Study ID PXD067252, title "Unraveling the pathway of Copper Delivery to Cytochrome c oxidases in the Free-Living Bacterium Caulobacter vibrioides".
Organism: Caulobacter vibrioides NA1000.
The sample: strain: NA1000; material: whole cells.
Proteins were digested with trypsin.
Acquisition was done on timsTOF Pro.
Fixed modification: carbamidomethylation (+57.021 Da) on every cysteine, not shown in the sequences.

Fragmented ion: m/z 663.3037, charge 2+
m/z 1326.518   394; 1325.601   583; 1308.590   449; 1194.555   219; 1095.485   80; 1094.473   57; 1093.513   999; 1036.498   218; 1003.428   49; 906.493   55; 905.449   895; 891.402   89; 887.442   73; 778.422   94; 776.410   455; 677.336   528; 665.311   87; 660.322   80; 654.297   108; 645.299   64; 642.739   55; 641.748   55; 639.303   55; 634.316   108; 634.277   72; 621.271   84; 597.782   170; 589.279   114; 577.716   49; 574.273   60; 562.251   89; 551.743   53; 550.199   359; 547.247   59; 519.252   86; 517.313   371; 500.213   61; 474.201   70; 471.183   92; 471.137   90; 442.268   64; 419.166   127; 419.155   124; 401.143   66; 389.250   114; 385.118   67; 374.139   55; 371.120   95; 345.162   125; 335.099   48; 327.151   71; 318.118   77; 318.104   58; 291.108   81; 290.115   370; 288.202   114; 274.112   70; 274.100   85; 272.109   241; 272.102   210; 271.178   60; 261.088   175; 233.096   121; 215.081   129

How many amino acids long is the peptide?
Its length is 11 residues.

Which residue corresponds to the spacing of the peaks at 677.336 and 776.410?
The step is 99.074; valine (V) has residue mass 99.068 and matches it.

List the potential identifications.
MTGMEVCQTLR (confidence 0.99)

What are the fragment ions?
215.081 is b2-H2O, 233.096 is b2, 261.088 is ME internal, 271.178 is y2-NH3, 272.109 is b3-H2O, 288.202 is y2, 290.115 is b3, 389.250 is y3, 419.155 is TGME internal, 517.313 is y4, 550.199 is b5, 589.279 is y10-NH3++, 597.782 is y10++, 654.297 is precursor-H2O++, 660.322 is y5-NH3, 677.336 is y5, 776.410 is y6, 887.442 is y7-H2O, 905.449 is y7, 1036.498 is y8, 1093.513 is y9, 1194.555 is y10, 1325.601 is precursor

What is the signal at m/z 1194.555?
At m/z 1194.555: y10, corresponding to the last 10 residues (TGMEVCQTLR), charge 1+.

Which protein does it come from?
Two-component response regulator protein (CCNA_01351, A0A0H3C6A7), residues 65 to 75.